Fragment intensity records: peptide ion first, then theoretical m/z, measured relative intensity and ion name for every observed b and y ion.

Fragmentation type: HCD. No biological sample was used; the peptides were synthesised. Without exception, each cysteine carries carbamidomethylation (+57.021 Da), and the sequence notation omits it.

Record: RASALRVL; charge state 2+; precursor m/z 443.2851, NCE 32
Ion at 132.102, int. 220 = y1;
Ion at 228.146, int. 20 = b2;
Ion at 231.170, int. 150 = y2;
Ion at 250.153, int. 20 = b5++;
Ion at 315.178, int. 40 = b3;
Ion at 328.204, int. 999 = b6++;
Ion at 377.738, int. 130 = b7++;
Ion at 386.215, int. 400 = b4;
Ion at 499.299, int. 400 = b5;
Ion at 571.393, int. 90 = y5;
Ion at 658.425, int. 410 = y6;
Ion at 729.462, int. 539 = y7

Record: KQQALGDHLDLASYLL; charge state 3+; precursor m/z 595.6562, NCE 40
Ion at 132.102, int. 400 = y1;
Ion at 245.186, int. 150 = y2;
Ion at 257.161, int. 50 = b2;
Ion at 385.219, int. 40 = b3;
Ion at 439.728, int. 220 = b8++;
Ion at 456.257, int. 30 = b4;
Ion at 496.270, int. 80 = b9++;
Ion at 553.783, int. 999 = b10++;
Ion at 569.341, int. 40 = b5;
Ion at 610.325, int. 230 = b11++;
Ion at 645.844, int. 110 = b12++;
Ion at 689.360, int. 50 = b13++;
Ion at 741.389, int. 80 = b7;
Ion at 878.448, int. 60 = b8;
Ion at 991.532, int. 20 = b9;
Ion at 1106.559, int. 30 = b10

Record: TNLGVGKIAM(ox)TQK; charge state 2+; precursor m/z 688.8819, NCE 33
Ion at 147.113, int. 220 = y1;
Ion at 216.098, int. 40 = b2;
Ion at 275.171, int. 110 = y2;
Ion at 329.182, int. 40 = b3;
Ion at 376.219, int. 290 = y3;
Ion at 386.203, int. 20 = b4;
Ion at 446.750, int. 80 = y8++;
Ion at 496.284, int. 30 = y9++;
Ion at 523.254, int. 320 = y4;
Ion at 524.795, int. 150 = y10++;
Ion at 581.337, int. 40 = y11++;
Ion at 594.292, int. 899 = y5;
Ion at 638.358, int. 170 = y12++;
Ion at 670.388, int. 170 = b7;
Ion at 707.376, int. 999 = y6;
Ion at 783.472, int. 70 = b8;
Ion at 854.509, int. 40 = b9;
Ion at 892.492, int. 80 = y8;
Ion at 1001.545, int. 40 = b10;
Ion at 1048.582, int. 50 = y10

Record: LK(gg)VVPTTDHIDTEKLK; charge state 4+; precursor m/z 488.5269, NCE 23
Ion at 147.113, int. 10 = y1;
Ion at 228.152, int. 10 = b3++;
Ion at 277.687, int. 40 = b4++;
Ion at 309.695, int. 20 = y5++;
Ion at 326.213, int. 20 = b5++;
Ion at 356.229, int. 50 = b2;
Ion at 400.547, int. 10 = y10+++;
Ion at 455.298, int. 260 = b3;
Ion at 466.581, int. 320 = y12+++;
Ion at 484.774, int. 150 = b8++;
Ion at 492.280, int. 20 = y8++;
Ion at 499.603, int. 20 = y13+++;
Ion at 549.793, int. 20 = y9++;
Ion at 554.366, int. 170 = b4;
Ion at 600.317, int. 140 = y10++;
Ion at 613.339, int. 10 = y15+++;
Ion at 618.382, int. 20 = y5;
Ion at 650.841, int. 140 = y11++;
Ion at 667.359, int. 20 = b11++;
Ion at 699.367, int. 999 = y12++;
Ion at 733.409, int. 20 = y6;
Ion at 748.901, int. 10 = y13++

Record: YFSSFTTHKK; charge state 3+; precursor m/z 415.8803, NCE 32
Ion at 147.113, int. 320 = y1;
Ion at 206.637, int. 20 = y3++;
Ion at 257.161, int. 30 = y4++;
Ion at 275.208, int. 420 = y2;
Ion at 307.685, int. 90 = y5++;
Ion at 311.139, int. 180 = b2;
Ion at 381.219, int. 440 = y6++;
Ion at 412.267, int. 480 = y3;
Ion at 424.735, int. 490 = y7++;
Ion at 468.251, int. 919 = y8++;
Ion at 513.314, int. 519 = y4;
Ion at 541.785, int. 190 = y9++;
Ion at 614.362, int. 999 = y5;
Ion at 761.430, int. 649 = y6;
Ion at 848.462, int. 500 = y7;
Ion at 935.495, int. 290 = y8

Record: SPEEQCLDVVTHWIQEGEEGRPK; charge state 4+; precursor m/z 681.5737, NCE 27
Ion at 185.092, int. 454 = b2;
Ion at 293.669, int. 182 = y5++;
Ion at 314.135, int. 363 = b3;
Ion at 386.701, int. 545 = y7++;
Ion at 443.177, int. 272 = b4;
Ion at 451.222, int. 182 = y8++;
Ion at 457.288, int. 545 = y4;
Ion at 489.244, int. 91 = y12+++;
Ion at 515.252, int. 182 = y9++;
Ion at 522.927, int. 182 = y13+++;
Ion at 555.950, int. 182 = y14+++;
Ion at 571.236, int. 272 = b5;
Ion at 571.794, int. 91 = y10++;
Ion at 586.331, int. 818 = y5;
Ion at 588.972, int. 545 = y15+++;
Ion at 627.315, int. 182 = y16+++;
Ion at 664.833, int. 363 = y11++;
Ion at 665.009, int. 91 = y17+++;
Ion at 698.314, int. 182 = b12++;
Ion at 715.373, int. 363 = y6;
Ion at 718.353, int. 363 = y18+++;
Ion at 731.266, int. 454 = b6;
Ion at 733.363, int. 545 = y12++;
Ion at 761.039, int. 272 = y19+++;
Ion at 772.395, int. 636 = y7;
Ion at 783.887, int. 999 = y13++;
Ion at 791.354, int. 363 = b13++;
Ion at 804.053, int. 272 = y20+++;
Ion at 833.421, int. 818 = y14++;
Ion at 847.068, int. 363 = y21+++;
Ion at 847.896, int. 454 = b14++;
Ion at 882.955, int. 454 = y15++;
Ion at 901.437, int. 454 = y8;
Ion at 911.925, int. 272 = b15++;
Ion at 940.469, int. 818 = y16++;
Ion at 959.378, int. 636 = b8;
Ion at 976.446, int. 182 = b16++;
Ion at 997.010, int. 182 = y17++;
Ion at 1004.957, int. 91 = b17++;
Ion at 1029.496, int. 91 = y9;
Ion at 1058.446, int. 182 = b9;
Ion at 1069.478, int. 91 = b18++;
Ion at 1077.026, int. 182 = y18++

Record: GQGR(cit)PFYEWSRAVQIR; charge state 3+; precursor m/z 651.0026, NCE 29
Ion at 175.119, int. 10 = y1;
Ion at 186.087, int. 110 = b2;
Ion at 243.109, int. 30 = b3;
Ion at 400.194, int. 10 = b4;
Ion at 508.293, int. 20 = y8++;
Ion at 572.815, int. 20 = y9++;
Ion at 654.346, int. 40 = y10++;
Ion at 727.881, int. 30 = y11++;
Ion at 776.407, int. 999 = y12++;
Ion at 854.950, int. 10 = y13++;
Ion at 883.460, int. 130 = y14++

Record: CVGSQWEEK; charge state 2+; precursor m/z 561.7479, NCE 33
Ion at 147.113, int. 100 = y1;
Ion at 260.106, int. 190 = b2;
Ion at 276.155, int. 80 = y2;
Ion at 317.128, int. 70 = b3;
Ion at 404.160, int. 10 = b4;
Ion at 405.198, int. 90 = y3;
Ion at 591.277, int. 140 = y4;
Ion at 719.336, int. 40 = y5;
Ion at 806.368, int. 80 = y6;
Ion at 863.389, int. 999 = y7;
Ion at 962.458, int. 80 = y8

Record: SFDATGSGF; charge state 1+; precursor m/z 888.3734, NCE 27
Ion at 166.086, int. 70 = y1;
Ion at 223.108, int. 150 = y2;
Ion at 235.108, int. 290 = b2;
Ion at 310.140, int. 210 = y3;
Ion at 350.135, int. 909 = b3;
Ion at 367.161, int. 150 = y4;
Ion at 421.172, int. 609 = b4;
Ion at 468.209, int. 999 = y5;
Ion at 522.219, int. 569 = b5;
Ion at 539.246, int. 330 = y6;
Ion at 579.241, int. 330 = b6;
Ion at 654.273, int. 170 = y7;
Ion at 666.273, int. 360 = b7;
Ion at 723.294, int. 200 = b8

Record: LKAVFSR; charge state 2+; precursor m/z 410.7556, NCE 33
Ion at 175.119, int. 270 = y1;
Ion at 242.186, int. 40 = b2;
Ion at 262.151, int. 30 = y2;
Ion at 313.223, int. 30 = b3;
Ion at 354.214, int. 110 = y6++;
Ion at 409.219, int. 120 = y3;
Ion at 508.288, int. 200 = y4;
Ion at 579.325, int. 999 = y5;
Ion at 707.420, int. 90 = y6

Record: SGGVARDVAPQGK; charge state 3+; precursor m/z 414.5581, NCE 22
Ion at 145.061, int. 200 = b2;
Ion at 202.082, int. 60 = b3;
Ion at 204.134, int. 30 = y2;
Ion at 215.126, int. 40 = y4++;
Ion at 250.645, int. 10 = y5++;
Ion at 301.151, int. 40 = b4;
Ion at 322.162, int. 20 = b7++;
Ion at 357.693, int. 100 = y7++;
Ion at 371.696, int. 30 = b8++;
Ion at 372.188, int. 10 = b5;
Ion at 407.214, int. 30 = b9++;
Ion at 429.246, int. 200 = y4;
Ion at 435.743, int. 20 = y8++;
Ion at 471.262, int. 410 = y9++;
Ion at 500.283, int. 70 = y5;
Ion at 520.796, int. 140 = y10++;
Ion at 549.307, int. 999 = y11++;
Ion at 577.817, int. 689 = y12++;
Ion at 643.316, int. 20 = b7;
Ion at 714.378, int. 10 = y7;
Ion at 742.384, int. 20 = b8;
Ion at 813.421, int. 20 = b9

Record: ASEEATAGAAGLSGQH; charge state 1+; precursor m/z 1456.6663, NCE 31
Ion at 156.077, int. 380 = y1;
Ion at 341.157, int. 240 = y3;
Ion at 428.189, int. 500 = y4;
Ion at 541.273, int. 160 = y5;
Ion at 598.294, int. 999 = y6;
Ion at 669.331, int. 739 = y7;
Ion at 740.369, int. 280 = y8;
Ion at 788.342, int. 270 = b9;
Ion at 797.390, int. 849 = y9;
Ion at 859.379, int. 180 = b10;
Ion at 868.427, int. 420 = y10;
Ion at 969.475, int. 200 = y11;
Ion at 1029.485, int. 170 = b12;
Ion at 1040.512, int. 220 = y12

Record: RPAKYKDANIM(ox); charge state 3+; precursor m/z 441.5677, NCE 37
Ion at 166.053, int. 999 = y1;
Ion at 254.161, int. 70 = b2;
Ion at 308.682, int. 60 = b5++;
Ion at 325.198, int. 120 = b3;
Ion at 372.729, int. 140 = b6++;
Ion at 430.243, int. 90 = b7++;
Ion at 453.293, int. 280 = b4;
Ion at 465.761, int. 220 = b8++;
Ion at 522.783, int. 330 = b9++;
Ion at 579.325, int. 70 = b10++;
Ion at 616.357, int. 130 = b5;
Ion at 744.452, int. 100 = b6;
Ion at 859.478, int. 70 = b7;
Ion at 930.516, int. 50 = b8

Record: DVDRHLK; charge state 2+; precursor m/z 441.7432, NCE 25
Ion at 147.113, int. 908 = y1;
Ion at 215.103, int. 91 = b2;
Ion at 260.197, int. 272 = y2;
Ion at 277.182, int. 182 = y4++;
Ion at 312.148, int. 182 = b5++;
Ion at 334.696, int. 182 = y5++;
Ion at 368.690, int. 182 = b6++;
Ion at 384.230, int. 908 = y6++;
Ion at 553.357, int. 182 = y4;
Ion at 623.290, int. 726 = b5;
Ion at 668.384, int. 363 = y5;
Ion at 736.374, int. 999 = b6